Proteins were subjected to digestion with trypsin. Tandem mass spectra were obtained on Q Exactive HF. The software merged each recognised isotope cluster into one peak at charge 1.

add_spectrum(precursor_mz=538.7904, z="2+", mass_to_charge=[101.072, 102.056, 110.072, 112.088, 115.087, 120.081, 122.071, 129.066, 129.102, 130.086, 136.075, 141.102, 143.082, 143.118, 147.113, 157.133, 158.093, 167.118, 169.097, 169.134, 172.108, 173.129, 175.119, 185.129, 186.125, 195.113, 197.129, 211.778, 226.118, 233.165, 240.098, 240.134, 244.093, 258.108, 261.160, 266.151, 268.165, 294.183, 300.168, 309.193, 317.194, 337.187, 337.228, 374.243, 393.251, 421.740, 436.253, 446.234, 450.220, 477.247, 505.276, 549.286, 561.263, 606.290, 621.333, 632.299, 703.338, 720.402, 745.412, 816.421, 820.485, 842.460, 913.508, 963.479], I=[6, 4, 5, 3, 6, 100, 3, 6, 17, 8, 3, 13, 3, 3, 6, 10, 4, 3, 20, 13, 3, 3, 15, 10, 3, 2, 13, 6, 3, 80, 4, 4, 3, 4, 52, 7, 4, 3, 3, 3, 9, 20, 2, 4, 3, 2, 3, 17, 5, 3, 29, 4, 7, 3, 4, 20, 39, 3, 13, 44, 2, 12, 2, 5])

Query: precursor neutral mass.
The m/z less the proton mass (1.00728), all multiplied by 2, is 1075.566 Da.

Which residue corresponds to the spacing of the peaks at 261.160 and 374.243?
Delta = 113.083; match: leucine or isoleucine (L/I) (residue mass 113.084).

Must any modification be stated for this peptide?
None to report.

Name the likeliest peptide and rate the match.
LFLAADEAAR (high, 99%)

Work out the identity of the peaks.
120.081 F immonium; 233.165 a2; 261.160 b2; 816.421 y8; 703.338 y7; 632.299 y6; 446.234 y4; 175.119 y1; 157.133 internal LA-CO; 185.129 internal LA; 317.194 y3; 561.263 y5; 115.087 internal AA-CO; 158.093 y1-NH3; 258.108 internal AAD; 374.243 b3; 102.056 E immonium; 112.088 R-NH3 immonium; 143.082 internal AA; 300.168 y3-NH3

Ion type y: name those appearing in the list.
y1, y3, y4, y5, y6, y7 and y8.

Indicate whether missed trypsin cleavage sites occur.
Missed sites: 0.

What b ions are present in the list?
b2 and b3.